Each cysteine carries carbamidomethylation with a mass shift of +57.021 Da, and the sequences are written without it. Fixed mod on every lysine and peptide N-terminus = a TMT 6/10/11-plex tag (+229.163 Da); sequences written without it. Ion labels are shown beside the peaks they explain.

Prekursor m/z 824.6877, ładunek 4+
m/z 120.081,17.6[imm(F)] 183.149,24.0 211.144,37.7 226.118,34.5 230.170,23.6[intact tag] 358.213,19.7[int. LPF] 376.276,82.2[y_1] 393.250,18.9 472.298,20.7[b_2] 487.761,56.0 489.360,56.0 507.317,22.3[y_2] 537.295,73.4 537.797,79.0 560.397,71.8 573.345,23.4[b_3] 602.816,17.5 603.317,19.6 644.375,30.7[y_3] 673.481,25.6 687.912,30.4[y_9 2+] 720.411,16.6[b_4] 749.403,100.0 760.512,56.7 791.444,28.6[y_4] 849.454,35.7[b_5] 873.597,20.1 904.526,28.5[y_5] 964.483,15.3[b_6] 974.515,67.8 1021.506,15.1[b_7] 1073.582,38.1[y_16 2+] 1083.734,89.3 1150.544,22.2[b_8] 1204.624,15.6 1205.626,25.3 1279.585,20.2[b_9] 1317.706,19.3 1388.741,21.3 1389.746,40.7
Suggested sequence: EITFEN[Deamidated]GEELTEEGLPFLILFHMK 0.99
PTMs: deamidation on N6
Chemical formula: C147[13C]8H237N29[15N]2O45S
Backbone bonds with an ion: 14 of 23
Species: Felis catus
Stretches of unproven order: E1-I2, L10-L15, P16-I19

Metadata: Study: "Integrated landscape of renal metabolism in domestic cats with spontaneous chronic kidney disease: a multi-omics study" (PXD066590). The material is from Felis catus. The sample: material: kidney medulla. The protease here was trypsin. Instrument of acquisition: Orbitrap Fusion Lumos.